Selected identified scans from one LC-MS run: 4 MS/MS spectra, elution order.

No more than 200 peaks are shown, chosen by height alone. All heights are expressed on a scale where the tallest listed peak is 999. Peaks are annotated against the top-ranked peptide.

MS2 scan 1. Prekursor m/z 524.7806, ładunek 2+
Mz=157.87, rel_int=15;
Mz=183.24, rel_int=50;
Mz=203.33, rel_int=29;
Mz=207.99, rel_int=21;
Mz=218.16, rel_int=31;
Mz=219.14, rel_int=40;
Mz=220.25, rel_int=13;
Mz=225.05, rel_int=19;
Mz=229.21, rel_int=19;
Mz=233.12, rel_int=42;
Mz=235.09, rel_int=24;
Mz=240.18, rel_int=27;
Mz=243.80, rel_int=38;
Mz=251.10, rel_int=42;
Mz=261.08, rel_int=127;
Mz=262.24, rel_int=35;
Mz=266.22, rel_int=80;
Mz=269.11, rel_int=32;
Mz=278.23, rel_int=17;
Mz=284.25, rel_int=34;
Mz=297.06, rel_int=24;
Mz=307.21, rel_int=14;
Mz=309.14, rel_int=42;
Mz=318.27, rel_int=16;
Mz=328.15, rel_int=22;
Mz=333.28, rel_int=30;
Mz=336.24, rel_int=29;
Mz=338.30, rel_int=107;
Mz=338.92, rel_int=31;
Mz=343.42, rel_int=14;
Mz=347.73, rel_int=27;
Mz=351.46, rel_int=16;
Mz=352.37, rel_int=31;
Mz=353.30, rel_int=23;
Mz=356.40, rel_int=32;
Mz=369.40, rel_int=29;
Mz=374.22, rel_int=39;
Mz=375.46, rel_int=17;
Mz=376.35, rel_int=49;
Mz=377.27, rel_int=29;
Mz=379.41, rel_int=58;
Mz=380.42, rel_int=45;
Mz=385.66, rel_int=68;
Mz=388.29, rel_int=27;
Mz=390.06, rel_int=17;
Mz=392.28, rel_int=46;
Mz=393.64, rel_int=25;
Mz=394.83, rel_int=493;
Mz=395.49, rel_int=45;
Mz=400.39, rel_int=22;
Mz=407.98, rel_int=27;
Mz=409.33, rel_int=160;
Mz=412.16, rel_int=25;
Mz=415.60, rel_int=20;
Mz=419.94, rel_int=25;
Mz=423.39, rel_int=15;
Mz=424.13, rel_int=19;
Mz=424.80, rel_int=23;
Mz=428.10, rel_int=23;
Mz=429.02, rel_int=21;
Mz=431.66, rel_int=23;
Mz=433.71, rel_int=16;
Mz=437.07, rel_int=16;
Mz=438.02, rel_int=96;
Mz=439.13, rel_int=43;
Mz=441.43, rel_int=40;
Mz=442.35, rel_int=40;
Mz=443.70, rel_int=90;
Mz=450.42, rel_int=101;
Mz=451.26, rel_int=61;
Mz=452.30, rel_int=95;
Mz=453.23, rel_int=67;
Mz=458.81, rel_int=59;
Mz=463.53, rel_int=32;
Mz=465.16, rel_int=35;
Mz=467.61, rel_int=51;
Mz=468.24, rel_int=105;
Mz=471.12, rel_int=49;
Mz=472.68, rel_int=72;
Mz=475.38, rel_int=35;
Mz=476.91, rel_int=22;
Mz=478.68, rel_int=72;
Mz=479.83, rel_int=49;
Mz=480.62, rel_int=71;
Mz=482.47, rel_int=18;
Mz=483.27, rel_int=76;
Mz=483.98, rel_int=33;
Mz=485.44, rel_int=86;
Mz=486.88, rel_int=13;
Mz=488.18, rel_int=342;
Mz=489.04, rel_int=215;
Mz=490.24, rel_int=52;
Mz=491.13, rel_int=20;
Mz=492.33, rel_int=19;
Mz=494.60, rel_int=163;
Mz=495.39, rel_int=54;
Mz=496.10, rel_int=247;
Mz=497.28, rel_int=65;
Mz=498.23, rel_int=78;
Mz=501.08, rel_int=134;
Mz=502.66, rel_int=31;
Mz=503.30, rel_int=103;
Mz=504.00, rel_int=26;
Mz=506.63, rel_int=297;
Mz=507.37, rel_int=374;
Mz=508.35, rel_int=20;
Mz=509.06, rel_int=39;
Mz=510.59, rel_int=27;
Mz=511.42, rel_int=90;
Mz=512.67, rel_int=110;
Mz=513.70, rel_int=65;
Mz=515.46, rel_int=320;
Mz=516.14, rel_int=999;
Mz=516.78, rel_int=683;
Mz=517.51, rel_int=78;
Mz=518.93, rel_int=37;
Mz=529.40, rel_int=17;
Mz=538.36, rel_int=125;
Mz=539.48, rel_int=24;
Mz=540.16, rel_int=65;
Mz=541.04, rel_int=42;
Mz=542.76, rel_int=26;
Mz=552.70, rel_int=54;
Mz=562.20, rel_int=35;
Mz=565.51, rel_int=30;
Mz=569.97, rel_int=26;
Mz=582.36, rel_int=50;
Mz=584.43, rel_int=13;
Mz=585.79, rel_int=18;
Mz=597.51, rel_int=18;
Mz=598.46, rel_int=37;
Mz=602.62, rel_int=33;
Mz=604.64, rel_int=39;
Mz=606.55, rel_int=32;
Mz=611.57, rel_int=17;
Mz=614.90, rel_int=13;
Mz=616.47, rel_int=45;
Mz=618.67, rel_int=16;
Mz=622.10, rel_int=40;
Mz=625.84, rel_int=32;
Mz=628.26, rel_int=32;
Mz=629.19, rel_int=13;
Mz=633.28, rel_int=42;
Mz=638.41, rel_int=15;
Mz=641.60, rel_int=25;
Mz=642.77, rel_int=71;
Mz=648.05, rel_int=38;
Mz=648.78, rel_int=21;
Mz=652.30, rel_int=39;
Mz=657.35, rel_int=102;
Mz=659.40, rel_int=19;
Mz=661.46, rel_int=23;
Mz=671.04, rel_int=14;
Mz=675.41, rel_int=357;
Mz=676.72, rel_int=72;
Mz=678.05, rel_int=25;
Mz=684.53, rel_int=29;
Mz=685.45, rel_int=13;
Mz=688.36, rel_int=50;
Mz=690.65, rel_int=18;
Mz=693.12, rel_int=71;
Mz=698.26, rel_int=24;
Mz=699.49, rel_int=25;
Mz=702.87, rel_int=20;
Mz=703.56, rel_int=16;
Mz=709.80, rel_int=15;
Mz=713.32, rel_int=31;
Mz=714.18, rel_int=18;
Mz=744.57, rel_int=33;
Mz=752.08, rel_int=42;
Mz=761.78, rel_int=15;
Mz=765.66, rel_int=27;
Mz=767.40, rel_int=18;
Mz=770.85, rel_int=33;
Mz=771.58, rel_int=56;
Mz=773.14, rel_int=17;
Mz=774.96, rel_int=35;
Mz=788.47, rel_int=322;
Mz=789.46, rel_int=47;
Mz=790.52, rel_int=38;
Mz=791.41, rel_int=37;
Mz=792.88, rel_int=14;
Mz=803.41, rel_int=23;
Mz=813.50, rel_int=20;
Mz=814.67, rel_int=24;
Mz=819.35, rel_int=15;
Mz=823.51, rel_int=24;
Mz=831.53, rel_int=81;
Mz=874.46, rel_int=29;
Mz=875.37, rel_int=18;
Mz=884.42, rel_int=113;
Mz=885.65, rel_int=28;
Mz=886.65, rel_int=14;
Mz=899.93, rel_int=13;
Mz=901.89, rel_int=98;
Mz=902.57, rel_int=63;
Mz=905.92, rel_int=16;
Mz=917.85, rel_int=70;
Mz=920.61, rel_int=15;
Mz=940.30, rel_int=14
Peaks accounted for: 538.36 (y5), 675.41 (y6), 338.30 (y6(2+)), 788.47 (y7), 394.83 (y7(2+)), 261.08 (b2), 374.22 (b3), 511.42 (b4), 657.35 (y6-H2O), 450.42 (y8-H2O(2+)), 233.12 (a2), 516.14 (precursor-H2O(2+)), 539.48 (y5+i), 789.46 (y7+i)
Sequence: MEIHSNLAK[Label:13C(6)]
ID confidence: 95%
Formula: C38[13C]6H75N13O14S | Organism: Saccharomyces cerevisiae

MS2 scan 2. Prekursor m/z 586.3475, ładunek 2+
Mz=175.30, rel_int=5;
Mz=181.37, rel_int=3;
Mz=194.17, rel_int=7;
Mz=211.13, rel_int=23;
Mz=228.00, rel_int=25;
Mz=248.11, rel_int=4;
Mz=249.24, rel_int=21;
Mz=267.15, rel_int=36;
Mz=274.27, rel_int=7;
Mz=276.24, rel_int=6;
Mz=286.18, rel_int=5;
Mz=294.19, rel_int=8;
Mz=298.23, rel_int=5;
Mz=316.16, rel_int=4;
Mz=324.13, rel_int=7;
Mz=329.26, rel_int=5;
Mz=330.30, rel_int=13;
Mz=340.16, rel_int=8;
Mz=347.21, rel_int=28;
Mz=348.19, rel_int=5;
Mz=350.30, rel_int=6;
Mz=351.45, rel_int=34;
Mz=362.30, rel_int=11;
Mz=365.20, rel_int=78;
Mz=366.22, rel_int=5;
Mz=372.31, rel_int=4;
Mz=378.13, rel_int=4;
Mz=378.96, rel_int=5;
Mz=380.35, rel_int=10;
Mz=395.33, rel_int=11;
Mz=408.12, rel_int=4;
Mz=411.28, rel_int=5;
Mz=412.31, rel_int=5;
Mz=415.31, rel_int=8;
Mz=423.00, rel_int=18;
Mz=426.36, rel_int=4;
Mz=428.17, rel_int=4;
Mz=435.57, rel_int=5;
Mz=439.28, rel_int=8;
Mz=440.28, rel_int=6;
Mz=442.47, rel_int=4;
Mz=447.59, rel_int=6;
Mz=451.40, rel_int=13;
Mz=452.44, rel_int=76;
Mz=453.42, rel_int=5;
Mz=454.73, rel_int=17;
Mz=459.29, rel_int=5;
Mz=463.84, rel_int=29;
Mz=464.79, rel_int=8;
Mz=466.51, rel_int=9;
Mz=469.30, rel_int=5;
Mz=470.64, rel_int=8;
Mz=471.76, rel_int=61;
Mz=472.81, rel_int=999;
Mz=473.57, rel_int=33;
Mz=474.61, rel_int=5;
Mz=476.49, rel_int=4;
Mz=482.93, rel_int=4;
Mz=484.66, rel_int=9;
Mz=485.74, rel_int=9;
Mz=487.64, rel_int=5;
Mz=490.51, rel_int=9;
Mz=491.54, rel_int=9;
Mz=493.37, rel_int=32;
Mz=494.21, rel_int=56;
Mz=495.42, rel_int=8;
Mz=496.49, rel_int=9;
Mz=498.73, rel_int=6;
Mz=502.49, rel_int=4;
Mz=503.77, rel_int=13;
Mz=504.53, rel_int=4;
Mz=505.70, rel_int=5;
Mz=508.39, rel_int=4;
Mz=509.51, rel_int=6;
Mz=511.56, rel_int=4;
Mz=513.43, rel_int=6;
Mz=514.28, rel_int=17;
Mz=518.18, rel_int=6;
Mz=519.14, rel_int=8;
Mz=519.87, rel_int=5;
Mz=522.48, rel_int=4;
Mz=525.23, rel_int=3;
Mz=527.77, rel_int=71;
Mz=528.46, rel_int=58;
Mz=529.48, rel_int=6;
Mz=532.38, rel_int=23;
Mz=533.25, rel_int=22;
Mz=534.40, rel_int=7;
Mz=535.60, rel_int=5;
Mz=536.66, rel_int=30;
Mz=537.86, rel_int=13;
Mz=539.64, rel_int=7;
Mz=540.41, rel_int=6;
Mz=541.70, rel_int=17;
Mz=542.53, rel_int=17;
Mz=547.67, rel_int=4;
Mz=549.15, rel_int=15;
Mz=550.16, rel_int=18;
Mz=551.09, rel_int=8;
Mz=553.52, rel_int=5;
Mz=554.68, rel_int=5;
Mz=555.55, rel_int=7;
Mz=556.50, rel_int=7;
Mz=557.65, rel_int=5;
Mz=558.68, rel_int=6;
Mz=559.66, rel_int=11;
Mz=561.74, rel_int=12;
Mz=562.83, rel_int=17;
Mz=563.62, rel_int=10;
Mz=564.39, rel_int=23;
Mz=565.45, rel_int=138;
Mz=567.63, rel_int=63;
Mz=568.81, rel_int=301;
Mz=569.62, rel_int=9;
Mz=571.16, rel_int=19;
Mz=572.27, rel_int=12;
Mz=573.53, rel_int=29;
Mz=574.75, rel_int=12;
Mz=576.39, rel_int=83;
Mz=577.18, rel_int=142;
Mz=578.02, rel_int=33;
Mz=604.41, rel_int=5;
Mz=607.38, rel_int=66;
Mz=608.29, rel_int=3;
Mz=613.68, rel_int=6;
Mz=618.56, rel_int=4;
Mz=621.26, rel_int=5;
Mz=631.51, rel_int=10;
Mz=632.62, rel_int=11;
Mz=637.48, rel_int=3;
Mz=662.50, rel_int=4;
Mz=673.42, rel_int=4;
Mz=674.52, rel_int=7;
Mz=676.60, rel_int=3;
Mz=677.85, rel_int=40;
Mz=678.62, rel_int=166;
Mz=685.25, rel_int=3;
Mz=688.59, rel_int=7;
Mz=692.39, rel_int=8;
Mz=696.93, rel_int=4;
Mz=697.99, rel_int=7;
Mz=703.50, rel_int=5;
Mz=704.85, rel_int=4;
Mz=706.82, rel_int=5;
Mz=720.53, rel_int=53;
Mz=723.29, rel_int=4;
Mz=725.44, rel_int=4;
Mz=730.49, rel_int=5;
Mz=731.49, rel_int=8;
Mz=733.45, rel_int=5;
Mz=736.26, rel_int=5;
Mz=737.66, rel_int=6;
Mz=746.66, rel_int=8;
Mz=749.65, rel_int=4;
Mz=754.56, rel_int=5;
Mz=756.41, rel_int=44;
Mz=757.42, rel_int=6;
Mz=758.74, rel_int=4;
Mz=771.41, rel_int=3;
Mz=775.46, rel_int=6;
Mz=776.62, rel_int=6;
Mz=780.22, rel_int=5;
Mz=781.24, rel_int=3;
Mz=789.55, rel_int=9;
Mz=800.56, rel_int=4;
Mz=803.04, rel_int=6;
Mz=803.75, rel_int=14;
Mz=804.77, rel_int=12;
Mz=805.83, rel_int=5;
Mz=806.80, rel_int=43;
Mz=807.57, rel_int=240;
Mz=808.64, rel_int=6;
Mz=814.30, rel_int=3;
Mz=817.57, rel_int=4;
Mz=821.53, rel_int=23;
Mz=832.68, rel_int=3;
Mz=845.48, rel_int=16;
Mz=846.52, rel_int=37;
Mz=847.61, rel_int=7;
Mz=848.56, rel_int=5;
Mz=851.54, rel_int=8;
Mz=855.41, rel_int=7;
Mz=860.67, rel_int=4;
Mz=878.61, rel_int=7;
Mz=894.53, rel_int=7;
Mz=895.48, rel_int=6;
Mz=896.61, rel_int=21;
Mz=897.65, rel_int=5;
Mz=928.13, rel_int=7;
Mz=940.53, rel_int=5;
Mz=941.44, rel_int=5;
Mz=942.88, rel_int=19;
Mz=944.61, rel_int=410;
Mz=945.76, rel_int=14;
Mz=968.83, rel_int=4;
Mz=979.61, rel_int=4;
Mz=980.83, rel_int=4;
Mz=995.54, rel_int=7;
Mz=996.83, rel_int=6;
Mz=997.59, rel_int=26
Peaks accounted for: 351.45 (y3), 452.44 (y4), 565.45 (y5), 678.62 (y6), 807.57 (y7), 944.61 (y8), 472.81 (y8(2+)), 228.00 (b2), 365.20 (b3), 494.21 (b4), 607.38 (b5), 720.53 (b6), 821.53 (b7), 211.13 (b2-NH3), 347.21 (b3-H2O), 577.18 (precursor-H2O(2+)), 366.22 (b3+i), 453.42 (y4+i), 608.29 (b5+i), 808.64 (y7+i), 945.76 (y8+i)
Sequence: VQHEIITGLR[Label:13C(6)]
ID confidence: 99%
Formula: C45[13C]6H88N16O15 | Organism: Saccharomyces cerevisiae

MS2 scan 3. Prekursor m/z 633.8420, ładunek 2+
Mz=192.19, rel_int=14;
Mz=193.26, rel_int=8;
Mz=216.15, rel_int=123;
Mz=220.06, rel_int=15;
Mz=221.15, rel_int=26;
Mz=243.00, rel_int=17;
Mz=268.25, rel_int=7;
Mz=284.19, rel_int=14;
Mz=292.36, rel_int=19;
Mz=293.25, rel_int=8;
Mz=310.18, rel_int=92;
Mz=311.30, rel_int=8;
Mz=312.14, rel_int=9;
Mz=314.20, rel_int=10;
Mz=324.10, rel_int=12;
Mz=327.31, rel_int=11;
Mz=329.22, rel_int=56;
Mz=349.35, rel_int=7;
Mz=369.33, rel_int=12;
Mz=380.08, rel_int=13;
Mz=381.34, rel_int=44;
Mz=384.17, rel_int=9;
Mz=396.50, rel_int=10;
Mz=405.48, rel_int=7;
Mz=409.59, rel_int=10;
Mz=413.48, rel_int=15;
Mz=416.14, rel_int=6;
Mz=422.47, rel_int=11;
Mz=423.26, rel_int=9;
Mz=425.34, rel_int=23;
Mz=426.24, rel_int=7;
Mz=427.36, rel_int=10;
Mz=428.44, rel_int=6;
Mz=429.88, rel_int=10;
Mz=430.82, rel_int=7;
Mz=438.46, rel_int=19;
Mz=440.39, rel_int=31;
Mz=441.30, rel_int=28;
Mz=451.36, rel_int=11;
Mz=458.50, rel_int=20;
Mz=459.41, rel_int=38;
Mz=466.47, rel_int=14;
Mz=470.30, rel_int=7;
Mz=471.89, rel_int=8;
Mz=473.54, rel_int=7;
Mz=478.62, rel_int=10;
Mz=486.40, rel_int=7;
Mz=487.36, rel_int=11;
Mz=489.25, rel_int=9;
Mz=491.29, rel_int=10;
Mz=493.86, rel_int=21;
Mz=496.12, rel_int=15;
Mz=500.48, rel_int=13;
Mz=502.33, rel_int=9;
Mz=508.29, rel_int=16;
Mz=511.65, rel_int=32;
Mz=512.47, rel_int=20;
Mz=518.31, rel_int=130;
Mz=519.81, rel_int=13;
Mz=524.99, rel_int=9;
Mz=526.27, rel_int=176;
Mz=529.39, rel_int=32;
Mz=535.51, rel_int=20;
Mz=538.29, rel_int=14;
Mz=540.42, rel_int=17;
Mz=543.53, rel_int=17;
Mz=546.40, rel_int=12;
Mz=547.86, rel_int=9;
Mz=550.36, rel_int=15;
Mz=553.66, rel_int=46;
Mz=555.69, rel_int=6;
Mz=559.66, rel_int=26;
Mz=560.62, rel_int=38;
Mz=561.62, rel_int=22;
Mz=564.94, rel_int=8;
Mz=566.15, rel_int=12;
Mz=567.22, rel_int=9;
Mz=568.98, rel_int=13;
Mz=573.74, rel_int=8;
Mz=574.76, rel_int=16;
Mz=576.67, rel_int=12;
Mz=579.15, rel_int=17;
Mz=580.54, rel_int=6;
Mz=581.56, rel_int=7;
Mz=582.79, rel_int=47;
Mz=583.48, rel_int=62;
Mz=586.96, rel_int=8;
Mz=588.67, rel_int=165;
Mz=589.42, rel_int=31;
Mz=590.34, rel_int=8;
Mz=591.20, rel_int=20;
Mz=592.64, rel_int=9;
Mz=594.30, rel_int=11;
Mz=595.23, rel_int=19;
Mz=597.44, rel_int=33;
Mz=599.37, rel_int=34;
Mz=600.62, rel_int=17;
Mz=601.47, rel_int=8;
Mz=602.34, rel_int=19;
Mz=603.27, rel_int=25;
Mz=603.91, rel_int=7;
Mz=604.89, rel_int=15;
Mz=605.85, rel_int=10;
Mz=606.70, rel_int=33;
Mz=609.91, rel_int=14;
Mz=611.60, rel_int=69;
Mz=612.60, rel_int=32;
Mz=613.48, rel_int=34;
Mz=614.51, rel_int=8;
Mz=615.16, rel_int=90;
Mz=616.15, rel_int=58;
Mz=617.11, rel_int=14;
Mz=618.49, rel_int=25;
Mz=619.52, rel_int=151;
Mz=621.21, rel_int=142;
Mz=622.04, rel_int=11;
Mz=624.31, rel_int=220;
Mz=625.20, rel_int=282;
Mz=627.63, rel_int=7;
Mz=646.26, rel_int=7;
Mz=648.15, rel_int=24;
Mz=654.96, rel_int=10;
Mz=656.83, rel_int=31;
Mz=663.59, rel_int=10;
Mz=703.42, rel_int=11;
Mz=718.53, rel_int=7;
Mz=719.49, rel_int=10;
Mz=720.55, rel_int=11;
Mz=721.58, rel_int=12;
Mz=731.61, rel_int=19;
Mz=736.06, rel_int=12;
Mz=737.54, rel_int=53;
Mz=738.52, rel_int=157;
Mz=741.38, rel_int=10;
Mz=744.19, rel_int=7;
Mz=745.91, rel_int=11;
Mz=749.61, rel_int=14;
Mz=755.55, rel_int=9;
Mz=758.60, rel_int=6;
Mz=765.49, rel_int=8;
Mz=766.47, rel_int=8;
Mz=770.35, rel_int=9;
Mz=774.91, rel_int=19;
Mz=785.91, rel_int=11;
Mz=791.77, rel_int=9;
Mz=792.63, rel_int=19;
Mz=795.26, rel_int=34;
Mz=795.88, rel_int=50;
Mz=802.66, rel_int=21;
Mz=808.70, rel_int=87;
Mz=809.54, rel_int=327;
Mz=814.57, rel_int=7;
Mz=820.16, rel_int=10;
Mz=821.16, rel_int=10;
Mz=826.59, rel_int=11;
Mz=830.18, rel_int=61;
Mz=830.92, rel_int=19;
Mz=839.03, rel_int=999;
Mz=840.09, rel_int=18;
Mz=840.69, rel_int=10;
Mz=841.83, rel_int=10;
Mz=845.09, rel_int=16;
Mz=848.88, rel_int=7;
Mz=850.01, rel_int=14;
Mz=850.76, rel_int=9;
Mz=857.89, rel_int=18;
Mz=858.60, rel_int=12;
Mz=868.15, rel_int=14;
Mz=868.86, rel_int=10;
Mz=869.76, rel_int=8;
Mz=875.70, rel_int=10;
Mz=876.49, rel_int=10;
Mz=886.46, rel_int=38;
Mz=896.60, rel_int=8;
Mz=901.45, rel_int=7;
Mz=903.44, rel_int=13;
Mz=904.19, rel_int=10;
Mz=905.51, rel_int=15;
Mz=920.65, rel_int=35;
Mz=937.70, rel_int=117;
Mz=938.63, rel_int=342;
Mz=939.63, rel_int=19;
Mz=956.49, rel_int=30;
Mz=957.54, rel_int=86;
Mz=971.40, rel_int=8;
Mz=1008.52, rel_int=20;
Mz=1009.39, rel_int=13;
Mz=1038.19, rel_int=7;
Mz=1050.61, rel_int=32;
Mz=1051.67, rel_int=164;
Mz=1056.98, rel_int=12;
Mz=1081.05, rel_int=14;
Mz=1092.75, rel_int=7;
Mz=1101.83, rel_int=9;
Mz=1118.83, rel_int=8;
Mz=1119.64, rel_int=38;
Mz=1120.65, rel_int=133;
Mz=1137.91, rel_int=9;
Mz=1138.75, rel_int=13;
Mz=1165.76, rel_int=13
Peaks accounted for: 738.52 (y6), 809.54 (y7), 938.63 (y8), 1051.67 (y9), 526.27 (y9(2+)), 583.48 (y10(2+)), 216.15 (b2), 329.22 (b3), 529.39 (b5), 920.65 (y8-H2O), 440.39 (b4-H2O), 624.31 (b6-H2O), 625.20 (precursor-H2O(2+)), 939.63 (y8+i)
Sequence: TNIEALTHAYK[Label:13C(6)]
ID confidence: 99%
Formula: C50[13C]6H89N15O18 | Organism: Saccharomyces cerevisiae

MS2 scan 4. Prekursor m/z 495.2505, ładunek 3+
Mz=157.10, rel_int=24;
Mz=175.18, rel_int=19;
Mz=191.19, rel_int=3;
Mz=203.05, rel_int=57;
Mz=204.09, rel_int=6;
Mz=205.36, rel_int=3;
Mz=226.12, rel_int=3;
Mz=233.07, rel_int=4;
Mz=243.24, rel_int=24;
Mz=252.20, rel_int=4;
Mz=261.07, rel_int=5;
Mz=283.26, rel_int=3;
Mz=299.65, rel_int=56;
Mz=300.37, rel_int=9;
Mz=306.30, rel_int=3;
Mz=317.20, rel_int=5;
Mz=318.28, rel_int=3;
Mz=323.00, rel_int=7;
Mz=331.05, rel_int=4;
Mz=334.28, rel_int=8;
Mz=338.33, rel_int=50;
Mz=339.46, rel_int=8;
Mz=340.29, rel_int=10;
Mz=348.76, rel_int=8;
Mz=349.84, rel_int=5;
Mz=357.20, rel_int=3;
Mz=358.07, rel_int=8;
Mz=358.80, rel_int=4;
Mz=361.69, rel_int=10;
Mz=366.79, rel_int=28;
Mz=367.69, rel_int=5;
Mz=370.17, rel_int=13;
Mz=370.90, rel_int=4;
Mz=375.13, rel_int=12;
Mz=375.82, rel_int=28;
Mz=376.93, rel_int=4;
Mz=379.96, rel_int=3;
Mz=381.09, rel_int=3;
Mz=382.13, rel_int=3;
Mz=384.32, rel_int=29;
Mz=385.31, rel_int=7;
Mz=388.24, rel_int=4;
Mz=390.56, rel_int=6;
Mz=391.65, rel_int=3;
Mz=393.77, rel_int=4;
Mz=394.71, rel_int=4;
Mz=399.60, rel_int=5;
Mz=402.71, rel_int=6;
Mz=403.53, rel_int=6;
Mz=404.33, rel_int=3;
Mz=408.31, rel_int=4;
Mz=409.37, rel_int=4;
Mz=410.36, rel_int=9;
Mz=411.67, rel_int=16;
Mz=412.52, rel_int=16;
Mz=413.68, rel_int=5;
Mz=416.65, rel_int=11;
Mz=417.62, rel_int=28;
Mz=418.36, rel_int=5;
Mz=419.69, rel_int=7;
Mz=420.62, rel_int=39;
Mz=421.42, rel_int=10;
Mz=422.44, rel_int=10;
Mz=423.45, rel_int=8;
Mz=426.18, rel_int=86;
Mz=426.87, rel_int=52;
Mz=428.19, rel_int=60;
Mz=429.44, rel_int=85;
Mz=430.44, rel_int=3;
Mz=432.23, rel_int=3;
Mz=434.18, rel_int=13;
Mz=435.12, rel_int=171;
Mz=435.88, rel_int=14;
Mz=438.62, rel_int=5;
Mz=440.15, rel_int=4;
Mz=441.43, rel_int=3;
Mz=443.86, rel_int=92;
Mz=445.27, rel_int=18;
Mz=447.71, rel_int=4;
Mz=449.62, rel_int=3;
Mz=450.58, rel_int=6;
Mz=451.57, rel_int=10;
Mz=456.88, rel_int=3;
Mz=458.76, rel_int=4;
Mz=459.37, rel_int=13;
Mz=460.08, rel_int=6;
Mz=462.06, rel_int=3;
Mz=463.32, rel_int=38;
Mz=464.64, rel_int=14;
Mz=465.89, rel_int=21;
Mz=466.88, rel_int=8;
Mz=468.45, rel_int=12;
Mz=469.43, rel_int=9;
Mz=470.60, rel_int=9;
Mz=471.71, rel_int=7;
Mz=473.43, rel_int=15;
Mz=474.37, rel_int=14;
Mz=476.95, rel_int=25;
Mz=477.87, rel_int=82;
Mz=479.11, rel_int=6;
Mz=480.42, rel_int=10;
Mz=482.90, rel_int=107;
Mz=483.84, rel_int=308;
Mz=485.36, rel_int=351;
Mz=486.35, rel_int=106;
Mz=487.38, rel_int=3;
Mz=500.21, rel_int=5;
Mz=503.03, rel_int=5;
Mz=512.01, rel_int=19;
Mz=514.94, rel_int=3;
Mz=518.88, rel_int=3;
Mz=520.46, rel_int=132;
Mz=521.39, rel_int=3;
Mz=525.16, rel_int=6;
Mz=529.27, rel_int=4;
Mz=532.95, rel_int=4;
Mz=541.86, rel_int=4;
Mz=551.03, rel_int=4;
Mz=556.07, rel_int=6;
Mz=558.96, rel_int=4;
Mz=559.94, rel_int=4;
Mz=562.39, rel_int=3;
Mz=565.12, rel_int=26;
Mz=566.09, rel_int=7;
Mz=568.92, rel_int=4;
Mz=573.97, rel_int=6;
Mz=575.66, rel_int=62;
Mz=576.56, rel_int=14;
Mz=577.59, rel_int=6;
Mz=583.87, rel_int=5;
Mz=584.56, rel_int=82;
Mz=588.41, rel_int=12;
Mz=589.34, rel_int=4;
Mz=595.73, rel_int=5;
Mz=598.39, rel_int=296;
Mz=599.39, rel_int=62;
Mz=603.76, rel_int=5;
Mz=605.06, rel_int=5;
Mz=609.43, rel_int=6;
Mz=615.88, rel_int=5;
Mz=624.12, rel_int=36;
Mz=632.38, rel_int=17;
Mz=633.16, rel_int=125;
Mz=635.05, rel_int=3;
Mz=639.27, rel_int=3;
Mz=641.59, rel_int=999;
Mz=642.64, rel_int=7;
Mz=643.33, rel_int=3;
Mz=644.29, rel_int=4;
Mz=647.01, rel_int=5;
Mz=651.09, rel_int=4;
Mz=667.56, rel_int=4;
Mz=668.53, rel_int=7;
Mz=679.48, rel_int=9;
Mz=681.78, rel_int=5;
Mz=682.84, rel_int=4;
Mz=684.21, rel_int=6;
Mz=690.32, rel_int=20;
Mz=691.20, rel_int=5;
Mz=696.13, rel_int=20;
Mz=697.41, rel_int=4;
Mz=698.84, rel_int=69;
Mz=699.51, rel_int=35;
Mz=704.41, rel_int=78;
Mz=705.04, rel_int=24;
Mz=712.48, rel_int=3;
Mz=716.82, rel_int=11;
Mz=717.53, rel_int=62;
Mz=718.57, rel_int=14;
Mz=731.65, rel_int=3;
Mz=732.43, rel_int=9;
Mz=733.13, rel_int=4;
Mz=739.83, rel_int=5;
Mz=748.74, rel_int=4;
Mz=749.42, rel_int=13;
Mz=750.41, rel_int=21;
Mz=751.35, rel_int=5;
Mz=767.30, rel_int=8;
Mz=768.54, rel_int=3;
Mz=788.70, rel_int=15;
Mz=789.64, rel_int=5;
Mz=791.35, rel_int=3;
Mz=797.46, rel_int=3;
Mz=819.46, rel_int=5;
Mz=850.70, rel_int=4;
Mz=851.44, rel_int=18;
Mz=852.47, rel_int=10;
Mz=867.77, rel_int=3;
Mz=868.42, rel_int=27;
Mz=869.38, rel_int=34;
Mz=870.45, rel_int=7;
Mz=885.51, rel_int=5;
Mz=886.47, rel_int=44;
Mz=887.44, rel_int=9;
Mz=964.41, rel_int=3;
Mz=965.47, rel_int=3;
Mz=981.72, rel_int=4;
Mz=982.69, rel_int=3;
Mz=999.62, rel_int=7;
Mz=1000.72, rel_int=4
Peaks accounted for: 717.53 (y5), 463.32 (y7(2+)), 520.46 (y8(2+)), 584.56 (y9(2+)), 641.59 (y10(2+)), 698.84 (y11(2+)), 203.05 (b2), 633.16 (y10-NH3(2+)), 718.57 (y5+i)
Sequence: SDNQNHALIFYR[Label:13C(6)]
ID confidence: 99%
Formula: C59[13C]6H96N20O20

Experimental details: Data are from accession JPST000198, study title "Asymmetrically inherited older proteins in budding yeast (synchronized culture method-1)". The biological material was derived from Saccharomyces cerevisiae. Recorded for this sample: material: mother cells; treatment: alpha-factor synchronization; time: one cell cycle after G1 release; fraction: fraction 15. Enzyme used for proteolysis: trypsin. Mass spectrometer: LTQ Orbitrap. Expect fragment mass errors of up to 0.5 m/z.